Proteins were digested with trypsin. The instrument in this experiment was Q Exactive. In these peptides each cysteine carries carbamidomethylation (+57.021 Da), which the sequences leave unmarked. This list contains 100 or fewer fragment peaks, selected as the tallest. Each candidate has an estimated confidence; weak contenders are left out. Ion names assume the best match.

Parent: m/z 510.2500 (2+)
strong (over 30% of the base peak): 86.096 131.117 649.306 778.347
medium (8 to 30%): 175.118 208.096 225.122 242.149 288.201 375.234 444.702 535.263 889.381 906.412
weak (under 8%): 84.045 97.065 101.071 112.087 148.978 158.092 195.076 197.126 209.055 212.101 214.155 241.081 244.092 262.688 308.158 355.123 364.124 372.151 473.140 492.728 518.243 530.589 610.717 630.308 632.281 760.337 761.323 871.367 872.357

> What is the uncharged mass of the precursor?
1018.485 Da; that is (m/z − 1.00728) times 2.

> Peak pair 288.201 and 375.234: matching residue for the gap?
The interval measures 87.033 and matches serine (S), residue mass 87.032.

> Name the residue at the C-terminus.
R, that is, arginine.

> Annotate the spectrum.
175.12 (y1 +R); 288.20 (y2 +I); 375.23 (y3 +S); 535.26 (y4 +C); 649.31 (y5 +N); 778.35 (y6 +E); 906.41 (y7 +Q); 242.15 (b2 +LQ); 158.09 (y1-NH3); 632.28 (y5-NH3); 760.34 (y6-H2O); 761.32 (y6-NH3); 889.38 (y7-NH3); 444.70 (y7-H2O^2+); 225.12 (b2-NH3); 214.16 (a2); 244.09 (int. EN); 372.15 (int. QEN); 84.05 (imm(E-H2O)); 86.10 (imm(L/I)); 101.07 (imm(Q)); 112.09 (imm(R-NH3))

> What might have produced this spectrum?
LQENCSIR, 0.99

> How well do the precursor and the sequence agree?
theoretical_mz=510.2506; error=-1.1 ppm.

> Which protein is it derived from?
Galectin domain-containing protein (MEDL_66897, A0A8S3VNS3), residues 506 to 513 (not unique: other genes encoding it, 1).

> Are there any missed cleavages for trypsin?
No missed cleavages.

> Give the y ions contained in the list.
y1, y2, y3, y4, y5, y6 and y7.